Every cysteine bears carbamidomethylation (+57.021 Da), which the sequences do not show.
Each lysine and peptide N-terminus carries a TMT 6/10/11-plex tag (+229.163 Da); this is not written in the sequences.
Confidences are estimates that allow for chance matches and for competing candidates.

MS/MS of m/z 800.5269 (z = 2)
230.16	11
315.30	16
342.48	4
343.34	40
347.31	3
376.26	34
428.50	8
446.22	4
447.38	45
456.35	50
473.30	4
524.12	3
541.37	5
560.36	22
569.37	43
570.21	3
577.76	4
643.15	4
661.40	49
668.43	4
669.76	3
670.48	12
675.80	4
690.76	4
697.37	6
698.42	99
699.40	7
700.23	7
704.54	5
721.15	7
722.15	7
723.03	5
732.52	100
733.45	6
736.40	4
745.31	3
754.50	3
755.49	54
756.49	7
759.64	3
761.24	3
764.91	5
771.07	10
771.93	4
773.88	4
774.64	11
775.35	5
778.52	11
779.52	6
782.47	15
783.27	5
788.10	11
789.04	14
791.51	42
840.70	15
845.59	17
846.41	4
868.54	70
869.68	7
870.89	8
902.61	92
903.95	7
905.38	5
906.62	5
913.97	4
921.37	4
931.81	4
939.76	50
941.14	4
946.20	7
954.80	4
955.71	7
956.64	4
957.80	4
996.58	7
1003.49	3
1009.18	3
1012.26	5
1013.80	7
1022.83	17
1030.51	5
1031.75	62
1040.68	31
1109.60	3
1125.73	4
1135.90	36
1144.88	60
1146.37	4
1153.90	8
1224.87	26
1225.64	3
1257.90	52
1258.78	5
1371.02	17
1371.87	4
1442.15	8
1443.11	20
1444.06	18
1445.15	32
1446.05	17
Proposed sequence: LLLEGIATLAK
Reliability: 0.99
Modifications: only the fixed ones
Intensity explained: 71%
Cleavages seen: 10 of 10
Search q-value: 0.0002
Protein: Uncharacterized protein (PAPYR_4855, A0ABQ8UMS7)
Location: 330-340
Organism: Paratrimastix pyriformis
Observed mass: 1599.039 Da
Ions assigned: 315.30 (a(1)); 343.34 (b(1)); 376.26 (y(1)); 428.50 (a(2)); 447.38 (y(2)); 456.35 (b(2)); 541.37 (a(3)); 560.36 (y(3)); 569.37 (b(3)); 570.21 (b(3) iso1); 661.40 (y(4)); 670.48 (a(4)); 698.42 (b(4)); 699.40 (b(4) iso1); 732.52 (y(5)); 733.45 (y(5) iso1); 755.49 (b(5)); 756.49 (b(5) iso1); 791.51 (parent-18^2); 840.70 (a(6)); 845.59 (y(6)); 846.41 (y(6) iso1); 868.54 (b(6)); 869.68 (b(6) iso1); 902.61 (y(7)); 939.76 (b(7)); 1022.83 (b(8)-18); 1031.75 (y(8)); 1040.68 (b(8)); 1144.88 (y(9)); 1153.90 (b(9)); 1224.87 (b(10)); 1257.90 (y(10)); 1258.78 (y(10) iso1)

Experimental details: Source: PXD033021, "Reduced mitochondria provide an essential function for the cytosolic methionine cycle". Derived from Paratrimastix pyriformis. Sample conditions: material: cells; tmt channels: differential centrifugation subcellular fractions (LOPIT). Protein cleavage by trypsin. Acquisition: CID on Orbitrap Fusion. Fragment m/z values are accurate only to about 0.5.